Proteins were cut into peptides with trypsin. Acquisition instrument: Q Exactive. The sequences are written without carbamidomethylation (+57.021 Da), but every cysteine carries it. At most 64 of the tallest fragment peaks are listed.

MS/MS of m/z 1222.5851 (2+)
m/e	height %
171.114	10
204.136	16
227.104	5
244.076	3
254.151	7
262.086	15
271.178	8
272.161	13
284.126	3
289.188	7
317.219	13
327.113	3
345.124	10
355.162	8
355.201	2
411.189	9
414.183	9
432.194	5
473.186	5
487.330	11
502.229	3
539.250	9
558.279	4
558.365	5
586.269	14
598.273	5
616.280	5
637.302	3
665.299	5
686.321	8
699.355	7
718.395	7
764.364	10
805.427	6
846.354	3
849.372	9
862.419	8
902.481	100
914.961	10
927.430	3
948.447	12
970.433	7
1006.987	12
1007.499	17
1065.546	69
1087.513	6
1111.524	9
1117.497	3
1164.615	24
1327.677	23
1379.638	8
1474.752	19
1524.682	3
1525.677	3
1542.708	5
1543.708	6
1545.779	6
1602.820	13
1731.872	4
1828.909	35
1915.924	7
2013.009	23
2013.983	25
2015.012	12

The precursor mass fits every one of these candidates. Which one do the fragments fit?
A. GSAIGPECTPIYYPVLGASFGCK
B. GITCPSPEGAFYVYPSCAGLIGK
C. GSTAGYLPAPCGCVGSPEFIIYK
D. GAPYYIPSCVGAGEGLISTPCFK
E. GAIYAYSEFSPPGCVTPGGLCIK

Pick B, GITCPSPEGAFYVYPSCAGLIGK. Count of matched b and y ions: 3 for A, 27 for B, 0 for C, 0 for D and 0 for E.

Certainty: 0.99
Peak annotations: y9 at 902.481, y10 at 1065.546, y17 at 1828.909, y11 at 1164.615, y19 at 2013.009, y12 at 1327.677, y13 at 1474.752, y2 at 204.136, internal-TC at 262.086, internal-PSCAGL at 586.269, y15 at 1602.820, y3 at 317.219, b3 at 272.161, y19++ at 1006.987, y5 at 487.330, b2 at 171.114, internal-CPS at 345.124, y17++ at 914.961, internal-PSPE at 411.189, b4-H2O at 414.183, internal-PSPEGA at 539.250, b13 at 1379.638, internal-PEGA at 355.162, y18 at 1915.924, b10 at 970.433, b3-H2O at 254.151, y7 at 718.395, b14 M+1 at 1543.708, y14 at 1545.779, y8 at 805.427, b14 at 1542.708, b6 at 616.280, b4 at 432.194, y6 at 558.365, internal-PE at 227.104, internal-PEGAFY at 665.299, b6-H2O at 598.273, internal-PSCAG at 473.186, y16 at 1731.872, internal-PEGAF at 502.229, b14-H2O M+1 at 1525.677, b11 at 1117.497, internal-TC-H2O at 244.076, internal-PEG at 284.126, internal-CPS-H2O at 327.113, b14-H2O at 1524.682